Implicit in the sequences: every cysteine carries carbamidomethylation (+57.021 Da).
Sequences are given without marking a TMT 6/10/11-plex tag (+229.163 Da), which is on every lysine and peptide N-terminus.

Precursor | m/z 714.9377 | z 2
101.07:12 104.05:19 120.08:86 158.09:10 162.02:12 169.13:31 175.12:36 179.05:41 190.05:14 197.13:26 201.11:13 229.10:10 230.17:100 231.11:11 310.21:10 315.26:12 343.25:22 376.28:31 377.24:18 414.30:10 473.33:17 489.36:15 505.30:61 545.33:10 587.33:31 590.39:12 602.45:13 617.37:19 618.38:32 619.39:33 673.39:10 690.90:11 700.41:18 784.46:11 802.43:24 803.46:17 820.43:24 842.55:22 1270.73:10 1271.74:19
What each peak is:
mz,ion
158.09,y1-NH3
175.12,y1
230.17,whole tag
315.26,a1
343.25,b1
587.33,b3
700.41,b4
842.55,y8
Ranking:
1. LEDILTGLGLR [good]
Molecular formula: C61[13C]4H114N15[15N]O19 | Calculated mass: 1427.8551 Da | Mass error: +4.0 ppm | Matched intensity: 27% | Backbone bonds with an ion: 4 of 10

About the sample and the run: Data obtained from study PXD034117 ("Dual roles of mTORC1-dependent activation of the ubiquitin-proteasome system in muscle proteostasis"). Origin (species): Mus musculus. Sample details: material: skeletal muscle. Protease for the digest: trypsin. Source instrument: Q Exactive HF.